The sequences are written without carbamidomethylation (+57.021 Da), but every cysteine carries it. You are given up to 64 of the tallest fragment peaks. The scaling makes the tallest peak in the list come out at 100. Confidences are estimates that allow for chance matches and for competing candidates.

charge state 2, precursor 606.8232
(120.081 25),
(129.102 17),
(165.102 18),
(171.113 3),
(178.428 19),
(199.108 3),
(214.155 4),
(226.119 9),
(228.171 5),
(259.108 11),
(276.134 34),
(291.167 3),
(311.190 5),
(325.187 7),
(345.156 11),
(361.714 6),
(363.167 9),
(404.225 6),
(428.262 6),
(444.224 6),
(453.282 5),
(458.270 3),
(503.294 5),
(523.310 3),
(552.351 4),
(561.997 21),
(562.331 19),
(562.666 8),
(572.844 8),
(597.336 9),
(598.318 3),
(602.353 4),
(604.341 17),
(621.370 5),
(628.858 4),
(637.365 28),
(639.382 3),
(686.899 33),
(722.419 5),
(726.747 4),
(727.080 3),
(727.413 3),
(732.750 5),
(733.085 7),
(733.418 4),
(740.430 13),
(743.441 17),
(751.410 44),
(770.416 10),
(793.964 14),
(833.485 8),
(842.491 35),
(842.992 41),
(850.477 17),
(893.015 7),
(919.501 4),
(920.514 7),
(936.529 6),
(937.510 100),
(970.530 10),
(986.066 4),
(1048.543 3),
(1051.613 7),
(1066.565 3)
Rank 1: FQSVFTVTRQ
Estimated confidence: secure, 99%
Modifications: none | Theoretical neutral mass: 1211.6299 Da | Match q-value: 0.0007 | Taxon: Homo sapiens
Ions assigned:
Imm-F	120.081
b2-NH3	259.108
b2	276.134
b3-H2O	345.156
b3	363.167
y3	404.225
b4-H2O	444.224
internal TVTR	458.270
y4	503.294
y5	604.341
y6	751.410
y7	850.477
y8-H2O	919.501
y8	937.510
b9	1066.565

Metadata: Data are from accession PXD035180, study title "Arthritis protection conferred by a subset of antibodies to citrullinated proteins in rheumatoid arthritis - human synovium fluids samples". Sample: Homo sapiens. The protein sample was treated with trypsin for digestion. Setup: Orbitrap Fusion Lumos, HCD.